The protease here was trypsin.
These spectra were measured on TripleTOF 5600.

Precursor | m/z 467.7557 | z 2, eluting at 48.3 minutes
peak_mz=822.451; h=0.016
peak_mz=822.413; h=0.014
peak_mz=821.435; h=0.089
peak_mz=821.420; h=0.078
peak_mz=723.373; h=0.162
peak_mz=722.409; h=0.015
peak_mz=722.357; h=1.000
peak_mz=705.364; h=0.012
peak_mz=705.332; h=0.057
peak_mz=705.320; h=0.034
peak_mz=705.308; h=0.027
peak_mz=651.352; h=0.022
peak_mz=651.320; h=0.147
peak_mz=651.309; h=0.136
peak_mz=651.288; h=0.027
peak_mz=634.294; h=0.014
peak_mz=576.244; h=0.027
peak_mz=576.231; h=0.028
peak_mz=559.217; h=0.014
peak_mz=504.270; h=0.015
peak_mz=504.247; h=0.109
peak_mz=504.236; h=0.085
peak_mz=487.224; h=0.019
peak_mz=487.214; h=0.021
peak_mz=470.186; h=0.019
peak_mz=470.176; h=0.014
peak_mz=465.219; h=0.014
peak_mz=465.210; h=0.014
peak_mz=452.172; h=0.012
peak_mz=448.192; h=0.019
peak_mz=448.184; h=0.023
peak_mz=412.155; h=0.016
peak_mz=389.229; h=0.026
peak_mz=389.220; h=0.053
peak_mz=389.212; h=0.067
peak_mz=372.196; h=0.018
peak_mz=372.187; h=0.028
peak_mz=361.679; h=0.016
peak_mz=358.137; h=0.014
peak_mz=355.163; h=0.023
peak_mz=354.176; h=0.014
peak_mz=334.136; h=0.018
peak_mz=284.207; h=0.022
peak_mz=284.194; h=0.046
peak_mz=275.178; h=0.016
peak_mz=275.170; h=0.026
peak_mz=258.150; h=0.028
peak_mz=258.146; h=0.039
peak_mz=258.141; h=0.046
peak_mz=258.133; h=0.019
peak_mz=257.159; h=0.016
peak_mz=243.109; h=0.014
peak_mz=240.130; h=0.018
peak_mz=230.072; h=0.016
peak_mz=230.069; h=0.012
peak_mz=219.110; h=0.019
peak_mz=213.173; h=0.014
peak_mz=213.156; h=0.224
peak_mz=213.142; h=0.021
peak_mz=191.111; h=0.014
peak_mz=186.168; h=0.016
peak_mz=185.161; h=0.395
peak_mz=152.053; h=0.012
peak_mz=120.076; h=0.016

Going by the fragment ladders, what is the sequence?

Precursor m/z = 467.7557, charge = 2+, neutral mass = 933.497 Da.

y ladder (C-terminus first), start = water + proton (19.018):
y2 275.170: +256.152 = a gap, perhaps K + Q
y3 389.212: +114.042 = N
y4 504.236: +115.024 = D
y5 651.309: +147.073 = F
y6 722.357: +71.048 = A
y7 821.420: +99.063 = V
Gap between the last y ion and the whole peptide (MH+): 113.08 = L/I

In the b series, reading runs from the N-terminus and begins at a proton (1.007):
b2 213.156: +212.149 = a gap, perhaps L/I + V
b3 284.194: +71.038 = A

These steps get as far as LVAFDN<256.152>, leaving the gaps open. Mass does not tell L from I, so L stands for either.

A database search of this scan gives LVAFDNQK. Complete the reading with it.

The gap of 256.152 is QK, calculated 256.154.
Whole peptide: calculated 933.492 Da, measured 933.497.

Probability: 99%
Fragment ions: 722.357 y6+, 213.156 b2+, 651.309 y5+, 504.236 y4+, 821.420 y7+, 389.212 y3+, 284.194 b3+, 258.146 y2-NH3+, 705.320 y6-NH3+, 372.187 y3-NH3+, 275.170 y2+, 448.184 int AFDN, 487.214 y4-NH3+, 219.110 int AF, 334.136 int AFD, 257.159 y2-H2O+, 361.679 y6++, 243.109 int NQ, 358.137 int DNQ, 634.294 y5-NH3+